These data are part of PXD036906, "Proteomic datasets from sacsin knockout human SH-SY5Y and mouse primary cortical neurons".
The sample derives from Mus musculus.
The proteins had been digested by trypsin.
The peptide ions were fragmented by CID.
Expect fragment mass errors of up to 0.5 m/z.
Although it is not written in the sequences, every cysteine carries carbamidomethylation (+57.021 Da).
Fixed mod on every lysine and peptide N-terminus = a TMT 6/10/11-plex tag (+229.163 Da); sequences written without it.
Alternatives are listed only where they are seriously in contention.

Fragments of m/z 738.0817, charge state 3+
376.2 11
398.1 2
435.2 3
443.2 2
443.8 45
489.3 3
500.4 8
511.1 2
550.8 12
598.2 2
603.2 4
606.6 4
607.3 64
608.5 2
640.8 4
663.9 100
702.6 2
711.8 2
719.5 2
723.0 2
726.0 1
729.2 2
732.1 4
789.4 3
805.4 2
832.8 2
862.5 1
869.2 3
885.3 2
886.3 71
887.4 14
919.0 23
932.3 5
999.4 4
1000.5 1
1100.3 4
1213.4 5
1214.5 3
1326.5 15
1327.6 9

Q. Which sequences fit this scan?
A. LAEMEEPALLPGENIK, probability 99%

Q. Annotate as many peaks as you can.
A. 376.2 = y_1; 443.8 = y_6++; 489.3 = y_2; 500.4 = y_7++; 550.8 = b_8++; 603.2 = y_3; 607.3 = b_9++; 640.8 = y_10++; 663.9 = b_10++; 789.4 = y_5; 805.4 = b_13++; 869.2 = y_6-NH3; 886.3 = y_6; 887.4 = y_6 iso1; 919.0 = b_15++; 932.3 = b_6; 999.4 = y_7; 1000.5 = y_7 iso1; 1100.3 = b_8; 1213.4 = b_9; 1214.5 = b_9 iso1; 1326.5 = b_10; 1327.6 = b_10 iso1

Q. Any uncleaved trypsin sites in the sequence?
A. Missed sites: 0.

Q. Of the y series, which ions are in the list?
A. y1, y2, y3, y5, y6, y7 and y10.

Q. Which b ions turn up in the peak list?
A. b6, b8, b9, b10, b13 and b15.

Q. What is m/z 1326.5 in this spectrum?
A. At m/z 1326.5: b_10, corresponding to the first 10 residues (LAEMEEPALL), charge 1+.